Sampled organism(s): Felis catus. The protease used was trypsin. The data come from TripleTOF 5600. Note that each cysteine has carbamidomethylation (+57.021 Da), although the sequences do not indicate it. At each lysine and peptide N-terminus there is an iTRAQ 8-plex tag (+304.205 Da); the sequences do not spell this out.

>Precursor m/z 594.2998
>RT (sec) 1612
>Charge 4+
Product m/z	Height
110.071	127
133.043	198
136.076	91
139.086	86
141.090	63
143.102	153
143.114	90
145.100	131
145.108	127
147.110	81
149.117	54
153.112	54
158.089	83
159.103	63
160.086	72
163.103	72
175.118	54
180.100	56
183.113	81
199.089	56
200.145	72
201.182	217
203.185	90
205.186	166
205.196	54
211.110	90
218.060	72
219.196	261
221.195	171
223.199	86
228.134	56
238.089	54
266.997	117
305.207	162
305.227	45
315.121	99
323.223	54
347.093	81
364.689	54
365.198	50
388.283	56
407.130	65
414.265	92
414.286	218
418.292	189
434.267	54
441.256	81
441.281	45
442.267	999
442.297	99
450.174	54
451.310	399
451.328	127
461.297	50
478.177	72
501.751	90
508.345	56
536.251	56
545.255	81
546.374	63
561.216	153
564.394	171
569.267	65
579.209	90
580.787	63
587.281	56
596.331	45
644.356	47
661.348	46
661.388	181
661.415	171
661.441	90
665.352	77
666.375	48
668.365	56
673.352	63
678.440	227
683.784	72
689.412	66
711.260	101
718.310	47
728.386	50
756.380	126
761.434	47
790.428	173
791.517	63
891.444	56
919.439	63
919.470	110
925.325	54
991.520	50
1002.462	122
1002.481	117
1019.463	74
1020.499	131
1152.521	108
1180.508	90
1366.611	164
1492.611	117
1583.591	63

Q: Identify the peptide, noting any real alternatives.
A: HPGCYTCADCGLNLK
Match confidence: 0.90

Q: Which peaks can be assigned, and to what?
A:
mz,ion
451.31,y1
564.39,y2
678.44,y3
791.52,y4
442.27,b1
596.33,b3
756.38,b4
919.44,b5
1020.50,b6
1180.51,b7
683.78,b9++
1583.59,b11
661.42,y3-NH3
1002.48,b6-H2O
501.75,b6-H2O++
414.27,a1
110.07,H immonium
133.04,C(cam) immonium
136.08,Y immonium

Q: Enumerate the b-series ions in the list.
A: b1, b3, b4, b5, b6, b7, b9 and b11.